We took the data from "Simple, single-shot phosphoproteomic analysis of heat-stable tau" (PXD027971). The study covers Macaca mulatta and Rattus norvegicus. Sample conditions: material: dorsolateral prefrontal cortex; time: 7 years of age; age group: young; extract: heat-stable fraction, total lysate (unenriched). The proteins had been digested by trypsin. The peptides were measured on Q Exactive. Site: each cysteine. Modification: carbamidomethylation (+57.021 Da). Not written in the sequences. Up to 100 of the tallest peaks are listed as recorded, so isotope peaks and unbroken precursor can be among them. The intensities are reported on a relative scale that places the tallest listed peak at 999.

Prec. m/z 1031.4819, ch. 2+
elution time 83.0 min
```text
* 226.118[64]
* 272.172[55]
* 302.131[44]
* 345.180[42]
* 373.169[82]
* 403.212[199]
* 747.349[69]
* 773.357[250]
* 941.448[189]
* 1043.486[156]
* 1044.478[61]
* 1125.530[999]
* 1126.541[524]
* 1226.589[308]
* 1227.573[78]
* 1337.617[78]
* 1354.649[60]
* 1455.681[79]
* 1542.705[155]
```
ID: ATAEFSTQTPSPAPASDMPR (confident)
Modifications: none | Theoretical neutral mass: 2060.9473 Da | Error: +0.9 ppm | Intensity explained: 88% | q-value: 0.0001 | Precursor neutral mass: 2060.949 Da | Residues the ladder does not order: A1-E4, P10-S11, P12-A13, P14-D17, P19-R20
Peak annotations: 1125.530 is y11; 1126.541 is y11 M+1; 1226.589 is y12; 773.357 is y7; 403.212 is y3; 941.448 is y9; 1542.705 is y15; 373.169 is b4; 1455.681 is y14; 1337.617 is y13-NH3; 226.118 is b3-H2O; 1354.649 is y13; 272.172 is y2; 302.131 is internal TAE